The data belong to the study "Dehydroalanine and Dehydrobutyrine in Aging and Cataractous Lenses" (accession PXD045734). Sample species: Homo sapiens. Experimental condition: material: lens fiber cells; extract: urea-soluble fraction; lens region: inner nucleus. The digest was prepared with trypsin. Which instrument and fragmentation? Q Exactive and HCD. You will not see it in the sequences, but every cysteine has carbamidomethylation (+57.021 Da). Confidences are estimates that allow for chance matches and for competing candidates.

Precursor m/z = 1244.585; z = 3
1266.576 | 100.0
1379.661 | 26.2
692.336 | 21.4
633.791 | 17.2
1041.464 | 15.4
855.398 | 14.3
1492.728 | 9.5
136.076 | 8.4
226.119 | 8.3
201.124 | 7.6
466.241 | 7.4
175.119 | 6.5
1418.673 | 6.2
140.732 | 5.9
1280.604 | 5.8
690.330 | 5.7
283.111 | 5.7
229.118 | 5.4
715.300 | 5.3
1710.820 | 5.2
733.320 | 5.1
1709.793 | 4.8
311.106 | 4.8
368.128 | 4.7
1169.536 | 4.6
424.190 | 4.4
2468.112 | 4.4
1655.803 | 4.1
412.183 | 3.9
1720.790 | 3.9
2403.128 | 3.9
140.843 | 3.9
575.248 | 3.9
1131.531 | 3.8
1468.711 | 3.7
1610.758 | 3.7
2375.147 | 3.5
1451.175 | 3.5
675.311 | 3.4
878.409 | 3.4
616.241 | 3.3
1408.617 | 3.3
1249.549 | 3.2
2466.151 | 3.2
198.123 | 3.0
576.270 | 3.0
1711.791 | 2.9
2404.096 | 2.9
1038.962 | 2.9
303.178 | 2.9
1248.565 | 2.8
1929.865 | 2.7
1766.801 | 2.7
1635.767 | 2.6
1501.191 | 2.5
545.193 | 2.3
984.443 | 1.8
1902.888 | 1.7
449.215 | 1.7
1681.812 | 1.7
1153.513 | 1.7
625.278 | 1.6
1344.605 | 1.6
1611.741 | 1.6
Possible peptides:
1. VEGGTW[Dioxidation]AVYERPNFAGYM[Oxidation]YILPQGEYPEYQR | 0.80
2. other | 0.20
Neutral mass: 3730.733 Da
Peaks accounted for: {"136.076": "Imm-Y", "175.119": "y1", "198.123": "internal-PQ-28", "201.124": "a2", "226.119": "internal-PQ", "229.118": "b2", "283.111": "internal-YM[Oxidation]-28", "303.178": "y2", "311.106": "internal-YM[Oxidation]", "368.128": "internal-GYM[Oxidation]", "412.183": "internal-PQGE", "424.190": "internal-M[Oxidation]YI", "449.215": "y3-17", "466.241": "y3", "575.248": "internal-PQGEY", "625.278": "y10-17^2+", "633.791": "y10^2+", "675.311": "y5-17", "690.330": "y11^2+", "692.336": "y5", "715.300": "b7-18", "733.320": "b7", "855.398": "y6", "984.443": "y7", "1038.962": "b18^2+", "1041.464": "y8", "1248.565": "y10-18", "1249.549": "y10-17", "1266.576": "y10", "1280.604": "b11", "1379.661": "y11", "1492.728": "y12", "1635.767": "y26-18^2+", "1655.803": "y13", "1709.793": "b15", "1766.801": "b16", "1929.865": "b17", "2466.151": "b21"}